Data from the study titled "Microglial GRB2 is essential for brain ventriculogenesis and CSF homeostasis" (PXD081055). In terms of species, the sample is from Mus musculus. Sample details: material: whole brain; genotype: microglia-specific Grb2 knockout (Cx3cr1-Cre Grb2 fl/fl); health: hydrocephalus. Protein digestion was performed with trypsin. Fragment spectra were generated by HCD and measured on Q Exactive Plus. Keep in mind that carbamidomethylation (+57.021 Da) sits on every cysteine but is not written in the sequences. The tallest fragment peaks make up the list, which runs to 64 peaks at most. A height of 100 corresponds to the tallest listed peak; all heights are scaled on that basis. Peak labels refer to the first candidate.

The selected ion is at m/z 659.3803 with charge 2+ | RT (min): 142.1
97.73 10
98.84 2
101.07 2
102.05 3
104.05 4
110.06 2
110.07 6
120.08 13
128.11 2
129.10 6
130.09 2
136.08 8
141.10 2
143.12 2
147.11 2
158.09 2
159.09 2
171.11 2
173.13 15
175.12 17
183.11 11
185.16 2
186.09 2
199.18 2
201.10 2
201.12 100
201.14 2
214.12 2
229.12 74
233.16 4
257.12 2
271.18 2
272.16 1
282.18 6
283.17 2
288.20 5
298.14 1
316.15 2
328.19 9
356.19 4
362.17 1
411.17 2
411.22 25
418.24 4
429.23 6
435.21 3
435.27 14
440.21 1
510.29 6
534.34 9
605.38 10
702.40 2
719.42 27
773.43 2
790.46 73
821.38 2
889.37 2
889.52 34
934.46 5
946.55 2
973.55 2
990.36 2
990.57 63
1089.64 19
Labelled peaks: a2 at 201.12, b2 at 229.12, y7 at 790.46, y9 at 990.57, y8 at 889.52, y6 at 719.42, b4-18 at 411.22, y10 at 1089.64, y1 at 175.12, y3 at 435.27, F immonium at 120.08, y5 at 605.38, b3 at 328.19, y4 at 534.34, b5-18 at 510.29, b4 at 429.23, y2 at 288.20, y3-17 at 418.24, internal VANA at 356.19, y7-17 at 773.43, internal ANA at 257.12, internal VA at 171.11, y9-17 at 973.55, internal VA-28 at 143.12, internal AN at 186.09, y1-17 at 158.09, y6-17 at 702.40, y2-17 at 271.18, internal TVA at 272.16
What it could be:
* DIVTVANAVFLR - confident
Elemental formula: C60H100N16O17 | Intensity explained: 81% | Bonds covered: 10 of 11 | From protein: Glia-derived nexin (Serpine2, Q07235) | Protein's organism: Mus musculus | Neutral mass: 1316.746 Da